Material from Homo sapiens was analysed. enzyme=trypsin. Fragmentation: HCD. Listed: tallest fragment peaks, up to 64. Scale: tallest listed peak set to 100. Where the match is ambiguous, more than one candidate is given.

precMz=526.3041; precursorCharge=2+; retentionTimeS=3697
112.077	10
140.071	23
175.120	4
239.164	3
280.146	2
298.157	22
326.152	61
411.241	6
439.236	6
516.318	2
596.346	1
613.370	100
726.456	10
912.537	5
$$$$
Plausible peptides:
  (+42.01)-PWIPVLER: high, 99%
Modifications: acetylation on the N-terminus | Matched intensity: 98% | Cleavages seen: 5 of 7 | Observed mass: 1050.594 Da | Residues whose order the peaks leave open: V5-E7
Peaks accounted for: a1 112.077, b1 140.071, y1 175.120, a2 298.157, b2 326.152, a3 411.241, b3 439.236, y4 516.318, y5-NH3 596.346, y5 613.370, y6 726.456, y7 912.537